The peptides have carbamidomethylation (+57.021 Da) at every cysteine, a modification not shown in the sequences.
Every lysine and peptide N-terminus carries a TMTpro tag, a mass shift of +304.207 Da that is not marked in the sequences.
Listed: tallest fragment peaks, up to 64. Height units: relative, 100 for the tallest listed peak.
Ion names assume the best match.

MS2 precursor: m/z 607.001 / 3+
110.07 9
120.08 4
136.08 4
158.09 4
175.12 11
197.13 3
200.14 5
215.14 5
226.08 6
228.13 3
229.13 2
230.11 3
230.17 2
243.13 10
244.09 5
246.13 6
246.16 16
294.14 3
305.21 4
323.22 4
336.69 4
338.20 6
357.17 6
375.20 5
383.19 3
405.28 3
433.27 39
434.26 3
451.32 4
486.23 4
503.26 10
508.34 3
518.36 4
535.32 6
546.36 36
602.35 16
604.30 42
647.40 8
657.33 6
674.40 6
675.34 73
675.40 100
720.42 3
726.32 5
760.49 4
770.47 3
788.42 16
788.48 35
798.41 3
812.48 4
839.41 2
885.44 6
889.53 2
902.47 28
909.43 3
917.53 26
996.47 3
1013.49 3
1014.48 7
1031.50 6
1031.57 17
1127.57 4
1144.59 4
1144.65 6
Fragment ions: 675.40 -> b3; 675.34 -> y6; 604.30 -> y5; 433.27 -> b1; 546.36 -> b2; 788.48 -> b4; 902.47 -> y8; 917.53 -> b5; 1031.57 -> b6; 788.42 -> y7; 246.16 -> y2; 175.12 -> y1; 243.13 -> LE internal; 503.26 -> y4; 647.40 -> a3; 1014.48 -> y9-NH3; 885.44 -> y8-NH3; 226.08 -> EN-H2O internal; 657.33 -> y6-H2O; 357.17 -> LEN internal; 1144.65 -> b7; 200.14 -> NL-CO internal; 375.20 -> y3; 215.14 -> LE-CO internal; 244.09 -> EN internal; 1144.59 -> y10; 1127.57 -> y10-NH3; 486.23 -> y4-NH3; 518.36 -> a2; 305.21 -> intact tag; 158.09 -> y1-NH3; 760.49 -> a4; 230.11 -> TQ internal; 405.28 -> a1; 770.47 -> b4-H2O; 294.14 -> y5-NH3++; 1013.49 -> y9-H2O; 228.13 -> NL internal; 229.13 -> y2-NH3; 889.53 -> a5
Assignment: QLELENLATQEAR
ID confidence: very high, 99%
Formula: C71[13C]7H132N20[15N]2O27
Monoisotopic mass: 1817.9808 Da
Matched intensity: 84%
Backbone bonds with an ion: 12 of 12
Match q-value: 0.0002
Source protein: Tyrosine-protein phosphatase non-receptor type 1 (Ptpn1, P20417)
Taxon: Rattus norvegicus
Observed mass: 1817.981 Da

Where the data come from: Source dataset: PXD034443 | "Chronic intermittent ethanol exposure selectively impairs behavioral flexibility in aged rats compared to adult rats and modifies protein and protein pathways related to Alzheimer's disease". The sample under study is from Rattus norvegicus. Sample conditions: material: hippocampus; time: young adult (8 weeks old at start); tmt mix: ethanol gavage and water gavage rats; fraction: 17. enzyme=trypsin. The peptides were measured on Q Exactive HF.